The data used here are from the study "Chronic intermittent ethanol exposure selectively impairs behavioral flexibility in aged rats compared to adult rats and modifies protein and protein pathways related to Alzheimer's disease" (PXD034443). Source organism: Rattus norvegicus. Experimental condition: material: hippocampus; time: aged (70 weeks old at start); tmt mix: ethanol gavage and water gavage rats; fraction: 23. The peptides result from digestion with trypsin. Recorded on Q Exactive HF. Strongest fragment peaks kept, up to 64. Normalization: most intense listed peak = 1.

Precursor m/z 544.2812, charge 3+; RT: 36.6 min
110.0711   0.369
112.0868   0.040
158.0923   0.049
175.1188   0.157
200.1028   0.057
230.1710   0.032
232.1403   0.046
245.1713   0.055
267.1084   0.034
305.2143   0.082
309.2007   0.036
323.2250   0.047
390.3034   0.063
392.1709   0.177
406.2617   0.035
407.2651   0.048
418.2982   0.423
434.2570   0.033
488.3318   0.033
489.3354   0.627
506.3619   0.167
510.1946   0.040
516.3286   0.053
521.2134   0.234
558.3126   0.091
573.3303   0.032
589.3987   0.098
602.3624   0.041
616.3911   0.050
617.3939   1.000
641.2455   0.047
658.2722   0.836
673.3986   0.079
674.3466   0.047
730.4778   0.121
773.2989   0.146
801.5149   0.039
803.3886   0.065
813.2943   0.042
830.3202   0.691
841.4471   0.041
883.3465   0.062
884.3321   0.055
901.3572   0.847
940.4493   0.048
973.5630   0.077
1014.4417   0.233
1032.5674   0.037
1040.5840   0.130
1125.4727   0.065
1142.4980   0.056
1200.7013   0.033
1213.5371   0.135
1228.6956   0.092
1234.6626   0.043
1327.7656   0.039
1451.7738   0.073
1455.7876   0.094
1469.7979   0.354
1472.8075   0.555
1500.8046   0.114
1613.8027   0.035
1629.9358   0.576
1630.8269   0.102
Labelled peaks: 175.12 [y1] | 232.14 [y2] | 392.17 [y3] | 521.21 [y4] | 658.27 [y5] | 773.30 [y6] | 830.32 [y7] | 901.36 [y8] | 1014.44 [y9] | 1142.50 [y10] | 1213.54 [y11] | 418.30 [b1] | 489.34 [b2] | 617.39 [b3] | 730.48 [b4] | 801.51 [b5] | 973.56 [b7] | 158.09 [y1-NH3] | 641.25 [y5-NH3] | 813.29 [y7-NH3] | 883.35 [y8-H2O] | 884.33 [y8-NH3] | 1125.47 [y10-NH3] | 390.30 [a1] | 589.40 [a3] | 1630.83 [precursor] | 200.10 [internal-AQ] | 267.11 [internal-HE] | 110.07 [immonium H] | 112.09 [immonium R-NH3] | 305.21 [tag ion]
Interpretation: [TMTpro]-LAQIAGDHEC[Carbamidomethyl]GR
Chance of being right: 0.99
Modifications: a TMTpro tag on the N-terminus and carbamidomethylation on C10; Molecular formula: C61[13C]7H112N20[15N]2O22S; Mass error: -0.0 ppm; Neutral mass: 1629.822 Da; Order not fixed by the main ion series: none
Probably mixed in: [TMTpro]-ERPGNVASLVQR [z=3] - 602.36 [y5] | 673.40 [y6] | 1040.58 [y10] | 1228.70 [b9] | 1327.77 [b10]